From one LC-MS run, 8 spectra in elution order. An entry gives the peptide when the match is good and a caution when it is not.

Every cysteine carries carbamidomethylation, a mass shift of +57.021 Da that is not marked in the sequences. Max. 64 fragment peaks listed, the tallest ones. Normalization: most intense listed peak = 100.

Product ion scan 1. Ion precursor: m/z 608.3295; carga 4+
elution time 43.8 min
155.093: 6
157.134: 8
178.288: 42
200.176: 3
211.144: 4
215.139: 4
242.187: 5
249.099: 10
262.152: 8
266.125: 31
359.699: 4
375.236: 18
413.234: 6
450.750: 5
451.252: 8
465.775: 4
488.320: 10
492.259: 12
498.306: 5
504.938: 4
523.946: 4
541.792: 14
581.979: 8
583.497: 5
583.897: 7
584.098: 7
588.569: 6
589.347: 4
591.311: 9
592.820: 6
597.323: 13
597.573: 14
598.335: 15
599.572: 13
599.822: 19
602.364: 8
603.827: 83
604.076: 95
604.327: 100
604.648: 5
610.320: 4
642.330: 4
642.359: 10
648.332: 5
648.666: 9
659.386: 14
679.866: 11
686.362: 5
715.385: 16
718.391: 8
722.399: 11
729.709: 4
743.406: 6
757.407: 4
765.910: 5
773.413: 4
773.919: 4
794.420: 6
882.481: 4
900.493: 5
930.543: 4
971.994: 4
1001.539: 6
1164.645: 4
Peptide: HQPLLEQHVLYATGT(-h2o)TGNLISR
How sure: 65%
Also possible: HQPLLEQHVLYATGTT(-h2o)GNLISR (20%)
Too few site-determining ions to place the modification firmly.
Organism: Escherichia coli
Precursor neutral mass: 2429.289 Da
Peak identities under the best match:
155.093: 6 ?
157.134: 8 ?
178.288: 42 ?
200.176: 3 ?
211.144: 4 int(PL)
215.139: 4 ?
242.187: 5 ?
249.099: 10 b2-NH3
262.152: 8 y2
266.125: 31 b2
359.699: 4 b6^2
375.236: 18 y3
413.234: 6 y8-H2O^2
450.750: 5 y9^2
451.252: 8 ?
465.775: 4 ?
488.320: 10 y4
492.259: 12 b8^2
498.306: 5 ?
504.938: 4 ?
523.946: 4 ?
541.792: 14 b9^2
581.979: 8 ?
583.497: 5 ?
583.897: 7 ?
584.098: 7 ?
588.569: 6 ?
589.347: 4 b5
591.311: 9 b16^3
592.820: 6 ?
597.323: 13 ?
597.573: 14 ?
598.335: 15 b10^2
599.572: 13 ?
599.822: 19 ?
602.364: 8 y5
603.827: 83 precursor-H2O^4
604.076: 95 precursor-NH3^4
604.327: 100 precursor-NH3^4 M+1
604.648: 5 ?
610.320: 4 b17^3
642.330: 4 ?
642.359: 10 y6-NH3
648.332: 5 b18^3
648.666: 9 b18^3 M+1
659.386: 14 y6
679.866: 11 b11^2
686.362: 5 ?
715.385: 16 b12^2
718.391: 8 b6
722.399: 11 y20^3
729.709: 4 ?
743.406: 6 y7-NH3
757.407: 4 ?
765.910: 5 b13^2
773.413: 4 ?
773.919: 4 ?
794.420: 6 b14^2
882.481: 4 y9-H2O
900.493: 5 y9
930.543: 4 ?
971.994: 4 b18^2
1001.539: 6 y10
1164.645: 4 ?

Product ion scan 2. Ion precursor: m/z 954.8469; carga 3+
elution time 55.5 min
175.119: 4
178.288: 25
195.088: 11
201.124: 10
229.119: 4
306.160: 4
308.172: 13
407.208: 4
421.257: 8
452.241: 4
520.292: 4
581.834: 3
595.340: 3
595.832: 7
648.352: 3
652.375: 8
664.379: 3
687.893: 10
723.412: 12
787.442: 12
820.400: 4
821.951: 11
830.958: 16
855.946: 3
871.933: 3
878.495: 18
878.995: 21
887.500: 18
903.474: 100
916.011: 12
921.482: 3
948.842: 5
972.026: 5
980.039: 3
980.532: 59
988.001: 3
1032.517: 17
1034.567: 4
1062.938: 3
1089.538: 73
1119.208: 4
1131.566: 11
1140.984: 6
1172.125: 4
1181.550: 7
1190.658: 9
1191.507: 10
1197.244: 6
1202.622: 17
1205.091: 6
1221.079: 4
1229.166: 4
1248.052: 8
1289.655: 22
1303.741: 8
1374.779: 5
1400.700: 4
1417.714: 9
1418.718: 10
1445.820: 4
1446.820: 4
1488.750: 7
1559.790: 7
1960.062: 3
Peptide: GHIIN(deam)KGEAIGVIAAQSIGEPGTQLTMR
How sure: 98%
Also possible: nothing close
Modified residues: deamidation on N5
Organism: Escherichia coli
Precursor neutral mass: 2861.519 Da
Stretches of unproven order: G1-H2, N5-K6, G7-A9, G11-V12, P21-T23
Peak identities:
175.119: 4 y1
178.288: 25 ?
195.088: 11 b2
201.124: 10 int(SI)
229.119: 4 int(IN(deam))
306.160: 4 y2
308.172: 13 b3
407.208: 4 y3
421.257: 8 b4
452.241: 4 y8^2
520.292: 4 y4
581.834: 3 ?
595.340: 3 ?
595.832: 7 b12^2
648.352: 3 y5
652.375: 8 b13^2
664.379: 3 b6
687.893: 10 b14^2
723.412: 12 b15^2
787.442: 12 b16^2
820.400: 4 ?
821.951: 11 b17-H2O^2
830.958: 16 b17^2
855.946: 3 ?
871.933: 3 ?
878.495: 18 b18-H2O^2
878.995: 21 b18-H2O^2 M+1
887.500: 18 b18^2
903.474: 100 y8
916.011: 12 b19^2
921.482: 3 b9
948.842: 5 precursor-H2O^3
972.026: 5 b20-NH3^2
980.039: 3 ?
980.532: 59 b20^2
988.001: 3 ?
1032.517: 17 y9
1034.567: 4 b10
1062.938: 3 ?
1089.538: 73 y10
1119.208: 4 ?
1131.566: 11 ?
1140.984: 6 ?
1172.125: 4 b24^2
1181.550: 7 ?
1190.658: 9 b12
1191.507: 10 ?
1197.244: 6 ?
1202.622: 17 y11
1205.091: 6 ?
1221.079: 4 ?
1229.166: 4 ?
1248.052: 8 ?
1289.655: 22 y12
1303.741: 8 b13
1374.779: 5 b14
1400.700: 4 y13-NH3
1417.714: 9 y13
1418.718: 10 y13 M+1
1445.820: 4 b15
1446.820: 4 b15 M+1
1488.750: 7 y14
1559.790: 7 y15
1960.062: 3 b20

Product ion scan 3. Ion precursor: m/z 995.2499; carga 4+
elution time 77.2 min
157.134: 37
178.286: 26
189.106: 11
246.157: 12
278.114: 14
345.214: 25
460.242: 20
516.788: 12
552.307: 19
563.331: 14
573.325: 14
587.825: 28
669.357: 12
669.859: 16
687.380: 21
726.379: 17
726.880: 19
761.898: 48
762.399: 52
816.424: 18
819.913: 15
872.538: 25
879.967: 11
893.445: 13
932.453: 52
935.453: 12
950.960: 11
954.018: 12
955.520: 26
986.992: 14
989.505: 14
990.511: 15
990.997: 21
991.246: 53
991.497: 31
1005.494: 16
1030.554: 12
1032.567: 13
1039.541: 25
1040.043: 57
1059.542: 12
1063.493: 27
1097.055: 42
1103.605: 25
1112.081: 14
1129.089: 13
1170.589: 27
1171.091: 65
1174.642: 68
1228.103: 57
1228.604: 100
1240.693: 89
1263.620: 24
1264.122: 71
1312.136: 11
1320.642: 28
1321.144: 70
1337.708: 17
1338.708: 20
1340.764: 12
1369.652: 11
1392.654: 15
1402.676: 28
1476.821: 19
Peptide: AIQLHPLVCAAYNADFDGDQMAVHVPLTLEAQLEAR picked at isotope +1
How sure: 85%
Also possible: nothing close
Modified residues: only the fixed ones
Organism: Escherichia coli
Precursor neutral mass: 3976.970 Da (M+1 peak)
Stretches of unproven order: A1-H5, P6-V8, G18-V23, H24-V25, P26-L27, T28-L29, A31-E34, A35-R36
Peak identities:
157.134: 37 a2
178.286: 26 ?
189.106: 11 ?
246.157: 12 y2
278.114: 14 int(YN)
345.214: 25 ?
460.242: 20 ?
516.788: 12 b9^2
552.307: 19 b10^2
563.331: 14 b5
573.325: 14 ?
587.825: 28 b11^2
669.357: 12 b12^2
669.859: 16 b12^2 M+1
687.380: 21 y6
726.379: 17 b13^2
726.880: 19 b13^2 M+1
761.898: 48 b14^2
762.399: 52 b14^2 M+1
816.424: 18 y7
819.913: 15 ?
872.538: 25 b8
879.967: 11 ?
893.445: 13 ?
932.453: 52 ?
935.453: 12 ?
950.960: 11 ?
954.018: 12 ?
955.520: 26 ?
986.992: 14 ?
989.505: 14 ?
990.511: 15 ?
990.997: 21 ?
991.246: 53 ?
991.497: 31 ?
1005.494: 16 ?
1030.554: 12 y9
1032.567: 13 b9
1039.541: 25 y19^2
1040.043: 57 y19^2 M+1
1059.542: 12 ?
1063.493: 27 ?
1097.055: 42 y20^2
1103.605: 25 b10
1112.081: 14 ?
1129.089: 13 ?
1170.589: 27 y21^2
1171.091: 65 y21^2 M+1
1174.642: 68 b11
1228.103: 57 y22^2
1228.604: 100 y22^2 M+1
1240.693: 89 y11
1263.620: 24 y23^2
1264.122: 71 y23^2 M+1
1312.136: 11 y24-NH3^2
1320.642: 28 y24^2
1321.144: 70 y24^2 M+1
1337.708: 17 b12
1338.708: 20 b12 M+1
1340.764: 12 ?
1369.652: 11 ?
1392.654: 15 ?
1402.676: 28 ?
1476.821: 19 y13

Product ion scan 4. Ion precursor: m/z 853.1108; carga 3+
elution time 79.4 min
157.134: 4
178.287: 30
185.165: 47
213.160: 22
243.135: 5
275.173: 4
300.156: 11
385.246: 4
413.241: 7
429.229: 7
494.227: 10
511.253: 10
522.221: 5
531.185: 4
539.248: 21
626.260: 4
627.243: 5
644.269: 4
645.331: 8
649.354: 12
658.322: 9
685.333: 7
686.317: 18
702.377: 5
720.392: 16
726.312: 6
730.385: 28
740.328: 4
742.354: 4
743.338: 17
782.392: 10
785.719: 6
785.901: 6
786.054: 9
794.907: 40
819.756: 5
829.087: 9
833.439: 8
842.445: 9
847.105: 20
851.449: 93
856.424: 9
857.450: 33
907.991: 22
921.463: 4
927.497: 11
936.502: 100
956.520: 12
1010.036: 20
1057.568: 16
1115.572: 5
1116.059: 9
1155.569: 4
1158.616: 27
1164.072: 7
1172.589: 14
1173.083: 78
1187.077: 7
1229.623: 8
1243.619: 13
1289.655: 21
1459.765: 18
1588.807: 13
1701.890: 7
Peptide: VINDN(-nh3)FGIIEGLMTTVHATTATQK
How sure: 65%
Also possible: VIN(-nh3)DNFGIIEGLMTTVHATTATQK (10%)
Too few site-determining ions to place the modification firmly.
Precursor neutral mass: 2556.311 Da
Peak identities under the best match:
157.134: 4 ?
178.287: 30 ?
185.165: 47 a2
213.160: 22 b2
243.135: 5 int(IE)
275.173: 4 y2
300.156: 11 int(IEG)
385.246: 4 ?
413.241: 7 int(GIIE)
429.229: 7 y8^2
494.227: 10 ?
511.253: 10 a5
522.221: 5 b5-NH3
531.185: 4 ?
539.248: 21 b5
626.260: 4 ?
627.243: 5 ?
644.269: 4 ?
645.331: 8 y12^2
649.354: 12 y6
658.322: 9 a6
685.333: 7 ?
686.317: 18 b6
702.377: 5 y7-H2O
720.392: 16 y7
726.312: 6 b7-NH3
730.385: 28 y14^2
740.328: 4 ?
742.354: 4 ?
743.338: 17 b7
782.392: 10 y22^3
785.719: 6 ?
785.901: 6 y15-H2O^2
786.054: 9 ?
794.907: 40 y15^2
819.756: 5 ?
829.087: 9 ?
833.439: 8 ?
842.445: 9 y16-H2O^2
847.105: 20 precursor-H2O^3
851.449: 93 y16^2
856.424: 9 b8
857.450: 33 y8
907.991: 22 y17^2
921.463: 4 ?
927.497: 11 y18-H2O^2
936.502: 100 y18^2
956.520: 12 y9
1010.036: 20 y19^2
1057.568: 16 y10
1115.572: 5 ?
1116.059: 9 y21^2
1155.569: 4 b11
1158.616: 27 y11
1164.072: 7 y22-H2O^2
1172.589: 14 ?
1173.083: 78 y22^2
1187.077: 7 ?
1229.623: 8 y23^2
1243.619: 13 ?
1289.655: 21 y12
1459.765: 18 y14
1588.807: 13 y15
1701.890: 7 y16

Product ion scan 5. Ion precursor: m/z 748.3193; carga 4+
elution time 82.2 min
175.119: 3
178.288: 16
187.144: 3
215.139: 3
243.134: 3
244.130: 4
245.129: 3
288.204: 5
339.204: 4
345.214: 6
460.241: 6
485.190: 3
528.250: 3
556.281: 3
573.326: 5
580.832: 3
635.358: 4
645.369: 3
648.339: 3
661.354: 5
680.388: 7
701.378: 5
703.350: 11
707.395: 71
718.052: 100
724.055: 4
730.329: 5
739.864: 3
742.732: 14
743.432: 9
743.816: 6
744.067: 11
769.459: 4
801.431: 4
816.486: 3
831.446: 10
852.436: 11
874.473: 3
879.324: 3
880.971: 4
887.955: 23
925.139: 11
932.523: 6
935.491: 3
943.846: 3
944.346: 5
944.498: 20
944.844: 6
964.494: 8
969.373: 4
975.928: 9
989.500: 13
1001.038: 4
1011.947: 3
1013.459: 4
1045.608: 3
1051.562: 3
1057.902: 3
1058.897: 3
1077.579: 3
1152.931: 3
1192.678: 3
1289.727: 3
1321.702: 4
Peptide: GGDGNYGYNAATEEYGNMIDMGILDPTK + an aluminium ion in place of three protons (+23.958 Da) (site open)
How sure: 40%
Also possible: nothing close
Precursor neutral mass: 2989.248 Da
Peak identities:
175.119: 3 ?
178.288: 16 ?
187.144: 3 ?
215.139: 3 ?
243.134: 3 ?
244.130: 4 ?
245.129: 3 ?
288.204: 5 ?
339.204: 4 ?
345.214: 6 y3
460.241: 6 y4
485.190: 3 ?
528.250: 3 ?
556.281: 3 ?
573.326: 5 y5
580.832: 3 ?
635.358: 4 ?
645.369: 3 ?
648.339: 3 ?
661.354: 5 ?
680.388: 7 ?
701.378: 5 ?
703.350: 11 ?
707.395: 71 ?
718.052: 100 ?
724.055: 4 ?
730.329: 5 ?
739.864: 3 ?
742.732: 14 ?
743.432: 9 y7
743.816: 6 precursor-H2O^4
744.067: 11 precursor-NH3^4
769.459: 4 ?
801.431: 4 ?
816.486: 3 ?
831.446: 10 ?
852.436: 11 ?
874.473: 3 y8
879.324: 3 ?
880.971: 4 ?
887.955: 23 ?
925.139: 11 ?
932.523: 6 ?
935.491: 3 ?
943.846: 3 ?
944.346: 5 ?
944.498: 20 ?
944.844: 6 ?
964.494: 8 ?
969.373: 4 b10
975.928: 9 y17^2
989.500: 13 ?
1001.038: 4 ?
1011.947: 3 ?
1013.459: 4 y9
1045.608: 3 ?
1051.562: 3 ?
1057.902: 3 ?
1058.897: 3 ?
1077.579: 3 ?
1152.931: 3 ?
1192.678: 3 ?
1289.727: 3 ?
1321.702: 4 ?

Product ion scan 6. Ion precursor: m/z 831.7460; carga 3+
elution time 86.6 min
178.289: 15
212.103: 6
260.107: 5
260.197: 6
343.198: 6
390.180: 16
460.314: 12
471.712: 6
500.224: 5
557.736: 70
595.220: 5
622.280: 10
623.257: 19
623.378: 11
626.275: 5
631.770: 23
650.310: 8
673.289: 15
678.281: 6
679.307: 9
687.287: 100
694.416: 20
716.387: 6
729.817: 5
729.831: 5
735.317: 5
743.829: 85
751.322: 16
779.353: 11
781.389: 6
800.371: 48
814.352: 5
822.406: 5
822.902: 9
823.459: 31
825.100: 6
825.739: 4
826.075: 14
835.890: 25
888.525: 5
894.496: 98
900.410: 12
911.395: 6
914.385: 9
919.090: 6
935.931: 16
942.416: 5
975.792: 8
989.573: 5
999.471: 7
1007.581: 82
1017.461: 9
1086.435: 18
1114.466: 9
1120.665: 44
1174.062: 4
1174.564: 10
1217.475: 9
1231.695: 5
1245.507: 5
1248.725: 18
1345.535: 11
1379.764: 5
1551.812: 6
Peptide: M(ox)VHNGIE(-h2o)YGDMQLIAEAYSLLK
How sure: 65%
Also possible: nothing close
Precursor neutral mass: 2492.216 Da
Peak identities:
178.289: 15 ?
212.103: 6 ?
260.107: 5 int(MQ)
260.197: 6 y2
343.198: 6 ?
390.180: 16 b7^2
460.314: 12 y4
471.712: 6 b8^2
500.224: 5 b9^2
557.736: 70 b10^2
595.220: 5 ?
622.280: 10 ?
623.257: 19 b11^2
623.378: 11 y5
626.275: 5 ?
631.770: 23 ?
650.310: 8 b6-H2O
673.289: 15 ?
678.281: 6 b12-H2O^2
679.307: 9 ?
687.287: 100 b12^2
694.416: 20 y6
716.387: 6 ?
729.817: 5 ?
729.831: 5 ?
735.317: 5 b13-NH3^2
743.829: 85 b13^2
751.322: 16 ?
779.353: 11 b7
781.389: 6 ?
800.371: 48 b14^2
814.352: 5 ?
822.406: 5 ?
822.902: 9 ?
823.459: 31 y7
825.100: 6 ?
825.739: 4 precursor-H2O^3
826.075: 14 precursor-NH3^3
835.890: 25 b15^2
888.525: 5 ?
894.496: 98 y8
900.410: 12 b16^2
911.395: 6 ?
914.385: 9 ?
919.090: 6 ?
935.931: 16 b17^2
942.416: 5 b8
975.792: 8 ?
989.573: 5 y9-H2O
999.471: 7 ?
1007.581: 82 y9
1017.461: 9 b18^2
1086.435: 18 ?
1114.466: 9 b10
1120.665: 44 y10
1174.062: 4 b21^2
1174.564: 10 b21^2 M+1
1217.475: 9 ?
1231.695: 5 y11-NH3
1245.507: 5 b11
1248.725: 18 y11
1345.535: 11 ?
1379.764: 5 y12
1551.812: 6 y14

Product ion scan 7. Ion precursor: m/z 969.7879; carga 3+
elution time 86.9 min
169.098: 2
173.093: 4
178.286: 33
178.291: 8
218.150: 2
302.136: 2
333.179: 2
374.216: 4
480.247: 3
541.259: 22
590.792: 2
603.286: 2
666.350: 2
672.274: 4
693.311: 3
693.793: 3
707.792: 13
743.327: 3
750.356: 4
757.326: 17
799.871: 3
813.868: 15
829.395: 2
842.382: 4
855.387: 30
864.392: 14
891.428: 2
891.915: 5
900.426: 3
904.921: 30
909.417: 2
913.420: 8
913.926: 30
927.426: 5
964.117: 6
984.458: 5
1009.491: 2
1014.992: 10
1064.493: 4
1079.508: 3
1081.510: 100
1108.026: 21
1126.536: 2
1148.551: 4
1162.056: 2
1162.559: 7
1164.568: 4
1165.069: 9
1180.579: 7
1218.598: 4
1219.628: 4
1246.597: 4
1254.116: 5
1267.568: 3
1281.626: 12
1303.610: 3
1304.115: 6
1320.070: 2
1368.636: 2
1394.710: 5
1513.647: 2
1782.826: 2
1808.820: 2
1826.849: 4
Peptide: TAEDYLGEPVTEAVITVPAYFNDAQR + a calcium ion in place of two protons (+37.947 Da) (site open)
How sure: 90%
Also possible: nothing close
Organism: Escherichia coli
Precursor neutral mass: 2906.342 Da
Peak identities:
169.098: 2 int(PA)
173.093: 4 b2
178.286: 33 ?
178.291: 8 ?
218.150: 2 ?
302.136: 2 b3
333.179: 2 ?
374.216: 4 y3
480.247: 3 ?
541.259: 22 y9^2
590.792: 2 y10^2
603.286: 2 y5
666.350: 2 ?
672.274: 4 ?
693.311: 3 b6
693.793: 3 ?
707.792: 13 ?
743.327: 3 ?
750.356: 4 y6
757.326: 17 ?
799.871: 3 ?
813.868: 15 ?
829.395: 2 ?
842.382: 4 ?
855.387: 30 ?
864.392: 14 ?
891.428: 2 ?
891.915: 5 ?
900.426: 3 ?
904.921: 30 ?
909.417: 2 ?
913.420: 8 y7
913.926: 30 ?
927.426: 5 ?
964.117: 6 precursor-NH3^3
984.458: 5 y8
1009.491: 2 ?
1014.992: 10 y18^2
1064.493: 4 y9-NH3
1079.508: 3 y19^2
1081.510: 100 y9
1108.026: 21 y20^2
1126.536: 2 ?
1148.551: 4 ?
1162.056: 2 ?
1162.559: 7 y10-H2O
1164.568: 4 y21^2
1165.069: 9 y21^2 M+1
1180.579: 7 y10
1218.598: 4 ?
1219.628: 4 ?
1246.597: 4 ?
1254.116: 5 ?
1267.568: 3 ?
1281.626: 12 y11
1303.610: 3 y23^2
1304.115: 6 y23^2 M+1
1320.070: 2 ?
1368.636: 2 ?
1394.710: 5 y12
1513.647: 2 b14
1782.826: 2 ?
1808.820: 2 b17-H2O
1826.849: 4 b17

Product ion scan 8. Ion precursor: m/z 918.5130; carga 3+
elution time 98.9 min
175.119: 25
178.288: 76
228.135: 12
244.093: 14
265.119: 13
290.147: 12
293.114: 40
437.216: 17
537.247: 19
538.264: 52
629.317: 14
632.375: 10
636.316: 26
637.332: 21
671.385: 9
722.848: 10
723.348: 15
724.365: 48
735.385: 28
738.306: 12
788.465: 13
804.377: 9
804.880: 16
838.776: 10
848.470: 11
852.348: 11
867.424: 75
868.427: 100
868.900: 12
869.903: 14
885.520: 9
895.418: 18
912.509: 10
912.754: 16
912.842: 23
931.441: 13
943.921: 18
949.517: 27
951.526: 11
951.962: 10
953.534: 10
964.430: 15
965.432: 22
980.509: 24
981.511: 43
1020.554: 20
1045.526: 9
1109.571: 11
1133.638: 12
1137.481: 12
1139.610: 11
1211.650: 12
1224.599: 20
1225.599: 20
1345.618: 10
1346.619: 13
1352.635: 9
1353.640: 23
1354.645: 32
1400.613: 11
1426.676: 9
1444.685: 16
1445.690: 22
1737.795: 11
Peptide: AGKPLLIIAEDVEGE(me)ALATLVVNTM(ox)R
How sure: 10%
Also possible: AGKPLLIIAE(me)DVEGEALATLVVNTM(ox)R (10%); AGKPLLIIAEDVE(me)GEALATLVVNTM(ox)R (10%)
Too few site-determining ions to place the modification firmly.
Precursor neutral mass: 2752.517 Da
Peak identities under the best match:
175.119: 25 y1
178.288: 76 ?
228.135: 12 ?
244.093: 14 ?
265.119: 13 ?
290.147: 12 ?
293.114: 40 ?
437.216: 17 ?
537.247: 19 y4
538.264: 52 ?
629.317: 14 ?
632.375: 10 ?
636.316: 26 y5
637.332: 21 ?
671.385: 9 y6-CH4SO
722.848: 10 ?
723.348: 15 ?
724.365: 48 ?
735.385: 28 y6
738.306: 12 ?
788.465: 13 ?
804.377: 9 ?
804.880: 16 ?
838.776: 10 ?
848.470: 11 y7
852.348: 11 ?
867.424: 75 ?
868.427: 100 ?
868.900: 12 ?
869.903: 14 ?
885.520: 9 y8-CH4SO
895.418: 18 ?
912.509: 10 precursor-H2O^3
912.754: 16 ?
912.842: 23 precursor-NH3^3
931.441: 13 ?
943.921: 18 ?
949.517: 27 y8
951.526: 11 ?
951.962: 10 ?
953.534: 10 b19^2
964.430: 15 ?
965.432: 22 ?
980.509: 24 ?
981.511: 43 ?
1020.554: 20 y9
1045.526: 9 ?
1109.571: 11 ?
1133.638: 12 y10
1137.481: 12 ?
1139.610: 11 ?
1211.650: 12 ?
1224.599: 20 ?
1225.599: 20 ?
1345.618: 10 ?
1346.619: 13 ?
1352.635: 9 ?
1353.640: 23 ?
1354.645: 32 ?
1400.613: 11 ?
1426.676: 9 ?
1444.685: 16 ?
1445.690: 22 ?
1737.795: 11 ?

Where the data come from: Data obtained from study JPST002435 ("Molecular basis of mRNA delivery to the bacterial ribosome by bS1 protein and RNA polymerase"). The sample comes from Escherichia coli. The sample: fraction: peptide SEC fraction 7. Enzyme used for proteolysis: trypsin. MS instrument: Orbitrap Fusion Lumos | fragmentation: HCD.